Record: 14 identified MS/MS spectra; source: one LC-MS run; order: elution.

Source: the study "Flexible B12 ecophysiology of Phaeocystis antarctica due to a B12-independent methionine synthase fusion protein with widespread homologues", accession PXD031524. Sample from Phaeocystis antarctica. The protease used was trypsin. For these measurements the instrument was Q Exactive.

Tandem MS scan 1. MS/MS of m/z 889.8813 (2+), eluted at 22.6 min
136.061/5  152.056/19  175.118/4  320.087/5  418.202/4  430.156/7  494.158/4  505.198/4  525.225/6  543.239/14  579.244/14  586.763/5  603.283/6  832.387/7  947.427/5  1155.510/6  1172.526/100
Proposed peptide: SSDM[Oxidation]GLPQDTQGQGADR 90%
Matched peaks:
  175.118 y1
  320.087 internal-DM[Oxidation]G
  418.202 y4
  430.156 b5-CH4SO
  494.158 b5
  543.239 b6-CH4SO
  586.763 y11++
  603.283 y6
  832.387 y8
  947.427 y9
  1155.510 y11-NH3
  1172.526 y11

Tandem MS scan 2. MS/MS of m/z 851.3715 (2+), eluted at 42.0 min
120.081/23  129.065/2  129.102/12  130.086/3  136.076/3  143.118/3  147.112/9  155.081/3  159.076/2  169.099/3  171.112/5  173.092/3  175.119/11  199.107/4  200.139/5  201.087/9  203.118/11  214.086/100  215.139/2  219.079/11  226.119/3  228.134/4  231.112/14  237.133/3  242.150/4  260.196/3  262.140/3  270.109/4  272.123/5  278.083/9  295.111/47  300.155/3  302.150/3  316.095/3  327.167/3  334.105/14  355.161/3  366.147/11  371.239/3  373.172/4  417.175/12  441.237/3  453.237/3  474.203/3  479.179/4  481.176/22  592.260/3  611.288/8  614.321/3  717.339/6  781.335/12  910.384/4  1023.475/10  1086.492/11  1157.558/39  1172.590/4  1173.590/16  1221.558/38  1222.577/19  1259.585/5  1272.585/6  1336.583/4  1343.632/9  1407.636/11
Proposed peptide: FM[Oxidation]ADPTLEGM[Oxidation]SVEDK 99%
Matched peaks:
  120.081 imm F
  129.102 y1-H2O
  130.086 y1-NH3
  147.112 y1
  231.112 b2-CH4SO
  262.140 y2
  295.111 b2
  300.155 internal-LEG
  302.150 b3-CH4SO
  334.105 internal-M[Oxidation]AD
  366.147 b3
  373.172 y3-H2O
  417.175 b4-CH4SO
  441.237 internal-PTLE
  481.176 b4
  611.288 y11++
  717.339 y7-CH4SO
  781.335 y7
  910.384 y8
  1023.475 y9
  1221.558 y11
  1336.583 y12
  1343.632 y13-CH4SO
  1407.636 y13

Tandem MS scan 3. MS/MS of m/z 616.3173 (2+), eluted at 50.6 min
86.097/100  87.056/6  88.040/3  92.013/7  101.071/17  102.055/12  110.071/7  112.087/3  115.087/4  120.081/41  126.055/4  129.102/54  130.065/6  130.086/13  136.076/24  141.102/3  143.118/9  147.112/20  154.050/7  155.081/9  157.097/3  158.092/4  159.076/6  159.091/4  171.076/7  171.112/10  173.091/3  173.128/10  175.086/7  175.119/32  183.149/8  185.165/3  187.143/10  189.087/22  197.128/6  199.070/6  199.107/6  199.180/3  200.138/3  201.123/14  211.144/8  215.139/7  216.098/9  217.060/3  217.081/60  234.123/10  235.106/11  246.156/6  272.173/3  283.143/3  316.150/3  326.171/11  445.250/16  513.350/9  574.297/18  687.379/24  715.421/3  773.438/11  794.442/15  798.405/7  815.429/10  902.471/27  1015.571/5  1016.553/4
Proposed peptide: ESLEWTTLPR 95%
Matched peaks:
  86.097 imm L/I
  102.055 a1
  112.087 imm R-NH3
  158.092 y1-NH3
  159.091 imm W
  175.119 y1
  189.087 a2
  199.070 b2-H2O
  217.081 b2
  272.173 y2
  773.438 y6
  902.471 y7
  1015.571 y8

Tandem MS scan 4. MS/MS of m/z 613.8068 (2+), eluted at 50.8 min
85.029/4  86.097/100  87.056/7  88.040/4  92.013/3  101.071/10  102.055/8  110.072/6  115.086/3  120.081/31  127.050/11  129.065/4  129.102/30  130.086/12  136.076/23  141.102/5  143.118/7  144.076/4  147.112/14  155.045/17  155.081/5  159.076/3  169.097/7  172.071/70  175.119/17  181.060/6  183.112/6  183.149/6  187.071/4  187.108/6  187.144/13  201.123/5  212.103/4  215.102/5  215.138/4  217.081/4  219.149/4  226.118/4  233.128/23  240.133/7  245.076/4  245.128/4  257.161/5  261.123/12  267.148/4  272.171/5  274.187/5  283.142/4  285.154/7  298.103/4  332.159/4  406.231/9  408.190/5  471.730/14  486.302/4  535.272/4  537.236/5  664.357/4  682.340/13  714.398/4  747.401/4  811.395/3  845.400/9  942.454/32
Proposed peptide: GNIPYFETSAK 99%
Matched peaks:
  86.097 imm L/I
  87.056 imm N
  102.055 imm E
  120.081 imm F
  129.102 y1-H2O
  130.086 y1-NH3
  136.076 imm Y
  144.076 a2
  147.112 y1
  155.045 b2-NH3
  159.076 internal-SA
  172.071 b2
  201.123 y2-NH3
  233.128 internal-PY-CO
  257.161 a3
  261.123 internal-PY
  267.148 b3-H2O
  285.154 b3
  406.231 y4
  408.190 internal-PYF
  471.730 y8++
  535.272 y5
  537.236 internal-PYFE
  682.340 y6
  845.400 y7
  942.454 y8

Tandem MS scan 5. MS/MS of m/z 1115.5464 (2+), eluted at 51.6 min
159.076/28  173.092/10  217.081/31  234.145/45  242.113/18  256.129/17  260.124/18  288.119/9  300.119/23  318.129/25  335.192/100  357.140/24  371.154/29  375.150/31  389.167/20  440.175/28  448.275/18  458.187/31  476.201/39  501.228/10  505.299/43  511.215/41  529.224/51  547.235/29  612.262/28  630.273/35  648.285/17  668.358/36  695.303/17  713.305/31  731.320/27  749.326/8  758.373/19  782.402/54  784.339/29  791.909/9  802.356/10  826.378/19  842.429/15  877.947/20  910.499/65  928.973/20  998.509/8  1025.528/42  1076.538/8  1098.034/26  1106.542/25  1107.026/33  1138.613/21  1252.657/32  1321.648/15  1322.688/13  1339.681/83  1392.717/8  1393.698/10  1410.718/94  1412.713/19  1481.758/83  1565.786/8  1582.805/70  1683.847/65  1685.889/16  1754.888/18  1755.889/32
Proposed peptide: SATDTATTAASNLDKNYGITSK 99%
Matched peaks:
  159.076 b2
  173.092 internal-AT
  217.081 internal-TD
  234.145 y2
  242.113 b3-H2O
  260.124 b3
  288.119 internal-ATD
  300.119 internal-TDT-H2O
  318.129 internal-TDT
  335.192 y3
  357.140 b4-H2O
  375.150 b4
  389.167 internal-ATDT
  448.275 y4
  458.187 b5-H2O
  476.201 b5
  505.299 y5
  529.224 b6-H2O
  547.235 b6
  630.273 b7-H2O
  648.285 b7
  668.358 y6
  731.320 b8-H2O
  749.326 b8
  782.402 y7
  791.909 y15++
  802.356 b9-H2O
  842.429 y16++
  877.947 y17++
  910.499 y8
  1025.528 y9
  1106.542 precursor-H2O++
  1107.026 precursor-NH3++
  1138.613 y10
  1252.657 y11
  1339.681 y12
  1392.717 y13-H2O
  1393.698 y13-NH3
  1410.718 y13
  1481.758 y14
  1565.786 y15-NH3
  1582.805 y15
  1683.847 y16
  1754.888 y17
  1755.889 y17 M+1

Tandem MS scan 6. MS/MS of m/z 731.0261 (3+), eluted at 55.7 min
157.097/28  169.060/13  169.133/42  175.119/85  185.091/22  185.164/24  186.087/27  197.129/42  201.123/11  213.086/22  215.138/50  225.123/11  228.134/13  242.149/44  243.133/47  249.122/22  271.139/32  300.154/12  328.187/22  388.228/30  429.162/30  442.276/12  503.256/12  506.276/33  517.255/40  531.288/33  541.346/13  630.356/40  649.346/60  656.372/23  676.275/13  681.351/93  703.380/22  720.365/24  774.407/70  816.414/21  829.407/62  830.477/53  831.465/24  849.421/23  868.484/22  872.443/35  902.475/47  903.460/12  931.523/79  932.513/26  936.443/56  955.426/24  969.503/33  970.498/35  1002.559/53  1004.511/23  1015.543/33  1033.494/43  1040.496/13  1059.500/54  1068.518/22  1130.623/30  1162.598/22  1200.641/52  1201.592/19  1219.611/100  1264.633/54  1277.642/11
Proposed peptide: GVNLTSKDEDVPSEDVAM[Oxidation]LR 90%
Matched peaks:
  157.097 b2
  175.119 y1
  271.139 b3
  442.276 y4-CH4SO
  506.276 y4
  517.255 y9++
  541.346 y5-CH4SO
  656.372 y6-CH4SO
  720.365 y6
  849.421 y7
  872.443 y8-CH4SO
  936.443 y8
  969.503 y9-CH4SO
  970.498 y9-CH4SO M+1
  1033.494 y9
  1059.500 b10

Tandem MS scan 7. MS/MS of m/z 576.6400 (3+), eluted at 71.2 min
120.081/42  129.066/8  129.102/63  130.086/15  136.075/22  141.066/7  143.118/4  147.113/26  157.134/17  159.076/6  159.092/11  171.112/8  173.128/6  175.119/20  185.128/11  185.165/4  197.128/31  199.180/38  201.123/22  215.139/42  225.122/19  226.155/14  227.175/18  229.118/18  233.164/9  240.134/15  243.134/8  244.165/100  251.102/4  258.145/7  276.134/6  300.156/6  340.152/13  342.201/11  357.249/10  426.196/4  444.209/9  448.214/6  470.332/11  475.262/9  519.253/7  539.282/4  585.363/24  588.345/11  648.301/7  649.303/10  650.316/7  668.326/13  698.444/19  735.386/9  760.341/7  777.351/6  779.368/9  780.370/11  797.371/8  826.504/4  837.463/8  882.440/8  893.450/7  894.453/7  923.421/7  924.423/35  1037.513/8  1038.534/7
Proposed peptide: ELDAKEESGALDLLPK 99%
Matched peaks:
  129.102 y1-H2O
  130.086 y1-NH3
  147.113 y1
  215.139 a2
  225.122 b2-H2O
  226.155 y2-H2O
  243.134 b2
  244.165 y2
  300.156 internal-LDA
  340.152 b3-H2O
  342.201 internal-LDL
  357.249 y3
  444.209 internal-DAKE
  470.332 y4
  539.282 b5-H2O
  585.363 y5
  668.326 b6-H2O
  698.444 y6
  797.371 b7-H2O
  826.504 y8

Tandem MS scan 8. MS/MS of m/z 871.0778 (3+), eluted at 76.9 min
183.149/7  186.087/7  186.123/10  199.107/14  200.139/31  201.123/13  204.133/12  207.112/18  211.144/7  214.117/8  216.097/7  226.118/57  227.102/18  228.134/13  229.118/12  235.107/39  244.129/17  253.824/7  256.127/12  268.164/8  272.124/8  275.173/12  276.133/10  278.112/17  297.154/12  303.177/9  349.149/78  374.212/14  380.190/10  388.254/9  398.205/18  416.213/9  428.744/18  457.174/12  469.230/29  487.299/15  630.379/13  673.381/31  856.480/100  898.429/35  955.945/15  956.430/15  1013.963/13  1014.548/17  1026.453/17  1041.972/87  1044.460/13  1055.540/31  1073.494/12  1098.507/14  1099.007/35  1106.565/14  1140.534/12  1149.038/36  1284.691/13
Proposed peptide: AYNLPPM[Oxidation]DLNGSTDSYPEIELAGK 90%
Matched peaks:
  186.123 y2-H2O
  204.133 y2
  207.112 a2
  235.107 b2
  275.173 y3
  349.149 b3
  388.254 y4
  428.744 y8++
  457.174 internal-PPM[Oxidation]D
  469.230 internal-PEIE
  630.379 y6
  856.480 y8
  1106.565 y10

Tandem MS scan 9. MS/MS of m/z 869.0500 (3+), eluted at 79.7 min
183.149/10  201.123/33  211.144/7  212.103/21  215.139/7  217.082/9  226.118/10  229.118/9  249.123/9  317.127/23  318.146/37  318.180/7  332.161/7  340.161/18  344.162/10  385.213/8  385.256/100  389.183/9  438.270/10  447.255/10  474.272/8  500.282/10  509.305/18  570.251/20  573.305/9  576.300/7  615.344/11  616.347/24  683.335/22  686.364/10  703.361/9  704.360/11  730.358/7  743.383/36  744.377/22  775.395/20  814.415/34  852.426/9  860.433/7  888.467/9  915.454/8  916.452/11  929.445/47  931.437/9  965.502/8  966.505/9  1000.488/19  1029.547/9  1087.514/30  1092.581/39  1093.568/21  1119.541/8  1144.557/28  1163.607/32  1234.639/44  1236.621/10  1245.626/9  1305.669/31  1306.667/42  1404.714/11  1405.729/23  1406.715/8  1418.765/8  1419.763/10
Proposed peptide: DLPGANTEIC[Carbamidomethyl]NGEM[Oxidation]SADAGWDPLR 90%
Matched peaks:
  201.123 a2
  226.118 internal-PGA
  229.118 b2
  340.161 internal-PGAN
  385.256 y3
  500.282 y4
  570.251 internal-PGANTE
  686.364 y5
  743.383 y6
  814.415 y7
  929.445 y8
  1000.488 y9
  1087.514 y10

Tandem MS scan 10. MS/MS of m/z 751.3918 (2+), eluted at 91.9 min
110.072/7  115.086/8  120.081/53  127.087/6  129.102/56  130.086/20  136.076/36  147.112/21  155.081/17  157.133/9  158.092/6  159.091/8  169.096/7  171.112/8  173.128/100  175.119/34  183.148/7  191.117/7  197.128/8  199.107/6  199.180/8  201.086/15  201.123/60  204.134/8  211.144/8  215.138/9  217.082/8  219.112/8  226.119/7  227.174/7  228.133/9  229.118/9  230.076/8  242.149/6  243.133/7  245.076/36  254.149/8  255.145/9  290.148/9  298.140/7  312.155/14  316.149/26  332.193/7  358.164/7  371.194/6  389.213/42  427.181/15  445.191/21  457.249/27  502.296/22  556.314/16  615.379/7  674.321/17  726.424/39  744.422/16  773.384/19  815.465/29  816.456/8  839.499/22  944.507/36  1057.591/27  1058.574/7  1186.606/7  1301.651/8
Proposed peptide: SLDEIEAELLGGQK 99%
Matched peaks:
  129.102 y1-H2O
  130.086 y1-NH3
  147.112 y1
  171.112 internal-LG
  173.128 a2
  199.180 internal-LL-CO
  201.086 internal-EA
  201.123 b2
  215.138 internal-EI-CO
  217.082 internal-DE-CO
  227.174 internal-LL
  228.133 internal-LGG
  229.118 internal-LD
  243.133 internal-EI
  245.076 internal-DE
  298.140 b3-H2O
  316.149 b3
  332.193 y3
  389.213 y4
  427.181 b4-H2O
  445.191 b4
  502.296 y5
  615.379 y6
  744.422 y7
  815.465 y8
  944.507 y9
  1057.591 y10
  1301.651 y12

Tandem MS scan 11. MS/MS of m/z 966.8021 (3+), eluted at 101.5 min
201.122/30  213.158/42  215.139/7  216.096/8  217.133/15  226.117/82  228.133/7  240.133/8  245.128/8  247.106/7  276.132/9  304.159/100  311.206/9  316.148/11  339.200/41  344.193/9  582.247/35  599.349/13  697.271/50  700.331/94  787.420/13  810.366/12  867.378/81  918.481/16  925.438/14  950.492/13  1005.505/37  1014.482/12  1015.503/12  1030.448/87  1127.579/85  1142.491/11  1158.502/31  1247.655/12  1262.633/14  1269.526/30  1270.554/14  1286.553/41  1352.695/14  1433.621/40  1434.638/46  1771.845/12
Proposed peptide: VLSQPDKDMLPQIFQQYGLDYDER 99%
Matched peaks:
  201.122 internal-LS
  213.158 b2
  216.096 internal-SQ
  226.117 internal-QP
  245.128 internal-ML
  276.132 internal-FQ
  304.159 y2
  339.200 internal-LPQ
  582.247 y4
  697.271 y5
  700.331 internal-PDKDML
  810.366 y6
  867.378 y7
  1014.482 b9
  1030.448 y8
  1127.579 b10
  1158.502 y9
  1269.526 y10-NH3
  1286.553 y10
  1352.695 b12
  1433.621 y11
  1771.845 y14

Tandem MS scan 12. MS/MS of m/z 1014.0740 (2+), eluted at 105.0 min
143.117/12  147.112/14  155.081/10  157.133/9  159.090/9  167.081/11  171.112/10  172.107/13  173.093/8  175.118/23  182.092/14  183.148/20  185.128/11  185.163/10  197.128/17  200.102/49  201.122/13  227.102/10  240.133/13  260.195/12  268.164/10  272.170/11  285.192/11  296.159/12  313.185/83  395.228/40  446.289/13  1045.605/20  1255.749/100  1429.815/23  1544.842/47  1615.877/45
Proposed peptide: QALVADSSPLGGLTTAITALK 90%
Matched peaks:
  143.117 internal-VA-CO
  147.112 y1
  155.081 internal-TA-H2O
  157.133 internal-AL-CO
  171.112 internal-VA
  172.107 a2
  173.093 internal-TA
  182.092 b2-H2O
  185.128 internal-AL
  200.102 b2
  260.195 y2
  268.164 internal-PLG
  285.192 a3
  296.159 b3-NH3
  313.185 b3
  395.228 b4-NH3
  1255.749 y13
  1429.815 y15
  1544.842 y16
  1615.877 y17

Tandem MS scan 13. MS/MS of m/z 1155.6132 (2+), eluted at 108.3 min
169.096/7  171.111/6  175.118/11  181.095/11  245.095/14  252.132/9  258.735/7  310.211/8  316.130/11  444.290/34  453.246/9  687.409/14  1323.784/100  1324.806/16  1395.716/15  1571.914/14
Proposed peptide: M[Oxidation]PAFFETFPVILVDKDGIVR 90%
Matched peaks:
  169.096 internal-PA
  171.111 internal-GI
  175.118 y1
  181.095 b2-CH4SO
  245.095 b2
  252.132 b3-CH4SO
  310.211 internal-PVI
  316.130 b3
  444.290 y4
  687.409 y6
  1323.784 y12
  1571.914 y14

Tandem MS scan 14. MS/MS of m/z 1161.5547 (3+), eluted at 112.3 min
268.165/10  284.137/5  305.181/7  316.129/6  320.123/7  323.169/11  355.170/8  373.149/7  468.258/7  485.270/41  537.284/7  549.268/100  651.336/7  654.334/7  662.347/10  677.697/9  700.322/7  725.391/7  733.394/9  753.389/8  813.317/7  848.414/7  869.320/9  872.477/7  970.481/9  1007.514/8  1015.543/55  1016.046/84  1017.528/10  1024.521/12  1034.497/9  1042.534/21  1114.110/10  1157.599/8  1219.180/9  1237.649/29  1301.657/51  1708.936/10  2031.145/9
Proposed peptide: WPWALSTSLPDYSSFDGLSAPAVWDALPM[Oxidation]ASK 90%
Matched peaks:
  268.165 internal-PAV
  284.137 b2
  305.181 y3
  320.123 internal-FDG
  323.169 y6-NH3++
  373.149 internal-WDA
  468.258 internal-PWAL
  485.270 y5-CH4SO
  549.268 y5
  651.336 y12++
  654.334 b5
  662.347 y6
  733.394 y7
  848.414 y8
  1024.521 b9-H2O
  1034.497 y9
  1042.534 b9
  1237.649 y12-CH4SO
  1301.657 y12